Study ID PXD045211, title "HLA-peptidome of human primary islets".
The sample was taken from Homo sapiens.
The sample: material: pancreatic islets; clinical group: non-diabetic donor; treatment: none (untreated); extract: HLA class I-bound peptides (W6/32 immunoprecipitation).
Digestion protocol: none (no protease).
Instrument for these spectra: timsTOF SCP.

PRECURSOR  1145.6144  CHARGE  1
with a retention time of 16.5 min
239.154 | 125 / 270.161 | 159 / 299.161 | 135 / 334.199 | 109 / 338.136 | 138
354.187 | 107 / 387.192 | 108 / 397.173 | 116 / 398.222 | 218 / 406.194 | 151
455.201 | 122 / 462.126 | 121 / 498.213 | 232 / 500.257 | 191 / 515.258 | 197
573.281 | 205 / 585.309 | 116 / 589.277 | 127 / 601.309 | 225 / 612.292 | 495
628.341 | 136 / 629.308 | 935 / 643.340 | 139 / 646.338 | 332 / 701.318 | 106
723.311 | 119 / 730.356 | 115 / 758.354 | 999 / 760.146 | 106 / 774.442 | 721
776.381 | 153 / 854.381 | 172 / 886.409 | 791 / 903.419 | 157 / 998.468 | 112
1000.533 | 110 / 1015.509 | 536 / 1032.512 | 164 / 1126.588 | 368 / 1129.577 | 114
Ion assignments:
y5: 646.34
y6: 774.44
b4: 500.26
b5: 629.31
b6: 758.35
b7: 886.41
y5-H2O: 628.34
b5-NH3: 612.29
a5: 601.31
a6: 730.36
KEE internal: 387.19
Assignment: GQWKEEQKL
ID confidence: 0.98
Lower-ranked matches: none close
Mods: none
Mass error: +17.0 ppm
Cleavages seen: 5 of 8
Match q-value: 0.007
Source protein: Protein SEC13 homolog (SEC13, P55735)
Residues: 200-208
Organism: Homo sapiens
Stretches of unproven order: G1-W3, K8-L9